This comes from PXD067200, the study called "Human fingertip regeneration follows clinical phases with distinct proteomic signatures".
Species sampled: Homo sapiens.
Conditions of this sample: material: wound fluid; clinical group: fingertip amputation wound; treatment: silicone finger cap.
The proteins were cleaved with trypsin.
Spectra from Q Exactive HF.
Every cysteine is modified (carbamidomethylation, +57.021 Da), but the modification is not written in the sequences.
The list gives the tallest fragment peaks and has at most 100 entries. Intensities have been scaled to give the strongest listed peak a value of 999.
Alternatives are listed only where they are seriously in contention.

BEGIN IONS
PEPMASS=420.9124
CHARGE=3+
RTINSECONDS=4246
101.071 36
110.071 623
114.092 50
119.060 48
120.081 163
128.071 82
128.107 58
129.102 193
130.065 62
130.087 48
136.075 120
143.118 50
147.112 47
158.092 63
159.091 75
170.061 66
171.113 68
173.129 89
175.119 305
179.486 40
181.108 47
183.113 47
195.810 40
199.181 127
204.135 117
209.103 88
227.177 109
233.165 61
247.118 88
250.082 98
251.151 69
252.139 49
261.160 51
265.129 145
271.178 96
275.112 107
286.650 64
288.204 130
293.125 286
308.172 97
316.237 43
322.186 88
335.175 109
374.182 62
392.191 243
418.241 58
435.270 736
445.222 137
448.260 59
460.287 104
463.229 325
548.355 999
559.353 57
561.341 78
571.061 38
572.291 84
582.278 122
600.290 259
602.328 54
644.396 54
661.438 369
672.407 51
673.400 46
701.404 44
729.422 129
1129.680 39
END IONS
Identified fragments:
175.12  y1 +R
288.20  y2 +L
435.27  y3 +F
548.36  y4 +L
661.44  y5 +L
293.13  b2 +(+26)-EH
392.19  b3 +V
463.23  b4 +A
600.29  b5 +H
158.09  y1-NH3
271.18  y2-NH3
418.24  y3-NH3
275.11  b2-H2O
374.18  b3-H2O
445.22  b4-H2O
582.28  b5-H2O
128.07  a1
265.13  a2
572.29  a5
143.12  int. VA-CO
171.11  int. VA
181.11  int. AH-CO
199.18  int. LL-CO
209.10  int. AH
227.18  int. LL
233.17  int. LF-CO
251.15  int. HL
261.16  int. LF
308.17  int. HVA
322.19  int. AHL
110.07  immonium H
120.08  immonium F
Proposed sequence: (+26)-EHVAHLLFLR [fairly confident]
Modified residues: an acetaldehyde adduct on the N-terminus; Cleavages seen: 8 of 9; Protein: Alpha-1-acid glycoprotein 2 (ORM2, P19652); Measured neutral mass: 1259.715 Da; Residues whose order the peaks leave open: E1-H2